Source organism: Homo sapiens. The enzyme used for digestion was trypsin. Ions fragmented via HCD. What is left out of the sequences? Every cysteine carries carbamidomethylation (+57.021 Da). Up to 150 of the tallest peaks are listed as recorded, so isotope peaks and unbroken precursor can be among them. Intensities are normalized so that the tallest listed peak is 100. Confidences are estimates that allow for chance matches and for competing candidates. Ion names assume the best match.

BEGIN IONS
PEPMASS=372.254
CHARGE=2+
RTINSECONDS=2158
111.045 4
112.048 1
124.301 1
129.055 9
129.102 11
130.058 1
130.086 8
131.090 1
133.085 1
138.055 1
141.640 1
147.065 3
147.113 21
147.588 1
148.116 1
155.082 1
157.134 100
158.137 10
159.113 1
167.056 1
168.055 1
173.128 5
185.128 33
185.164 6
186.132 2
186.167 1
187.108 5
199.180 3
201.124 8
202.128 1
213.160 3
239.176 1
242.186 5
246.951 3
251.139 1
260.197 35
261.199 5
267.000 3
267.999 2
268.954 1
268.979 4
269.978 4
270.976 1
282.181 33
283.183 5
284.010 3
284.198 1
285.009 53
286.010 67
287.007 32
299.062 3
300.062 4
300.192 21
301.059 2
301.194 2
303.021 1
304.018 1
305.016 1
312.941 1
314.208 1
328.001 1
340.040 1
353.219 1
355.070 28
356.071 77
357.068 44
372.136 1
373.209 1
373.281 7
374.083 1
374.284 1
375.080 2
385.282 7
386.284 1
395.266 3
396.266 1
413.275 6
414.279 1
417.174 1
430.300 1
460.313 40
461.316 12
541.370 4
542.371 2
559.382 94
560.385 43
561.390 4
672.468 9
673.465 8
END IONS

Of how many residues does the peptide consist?
It has 7 residues.

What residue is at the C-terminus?
Lysine, symbol K.

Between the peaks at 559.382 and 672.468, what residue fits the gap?
The gap is 113.086, which matches leucine or isoleucine (L/I), residue mass 113.084.

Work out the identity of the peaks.
m/z 129.10: y1-H2O
m/z 130.09: y1-NH3
m/z 131.09: y1-NH3+i
m/z 147.11: y1
m/z 148.12: y1+i
m/z 157.13: a2
m/z 158.14: a2+i
m/z 159.11: internal VS-CO
m/z 173.13: internal SI-CO
m/z 185.13: b2
m/z 185.16: internal LV-CO
m/z 186.13: b2+i
m/z 186.17: internal LV-CO+i
m/z 187.11: internal VS
m/z 201.12: internal SI
m/z 202.13: internal SI+i
m/z 213.16: internal LV
m/z 242.19: y2-H2O
m/z 260.20: y2
m/z 261.20: y2+i
m/z 282.18: internal LVS-H2O
m/z 283.18: internal LVS-H2O+i
m/z 284.20: b3
m/z 300.19: internal LVS
m/z 301.19: internal LVS+i
m/z 314.21: internal SII
m/z 353.22: b4-H2O
m/z 413.28: internal LVSI
m/z 414.28: internal LVSI+i
m/z 460.31: y4
m/z 461.32: y4+i
m/z 541.37: y5-H2O
m/z 542.37: y5-H2O+i
m/z 559.38: y5
m/z 560.39: y5+i
m/z 561.39: y5+2i
m/z 672.47: y6

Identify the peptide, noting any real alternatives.
#1 ALVSIIK | 99%

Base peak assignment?
m/z 157.134, ion a2, the first 2 residues (AL), charge 1+, minus CO.

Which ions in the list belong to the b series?
b2 and b3.

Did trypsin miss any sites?
None present.

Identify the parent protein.
Ret finger protein-like 4A-like protein 1 (RFPL4AL1, F8VTS6), residues 69 to 75; it is shared, with other genes numbering 2.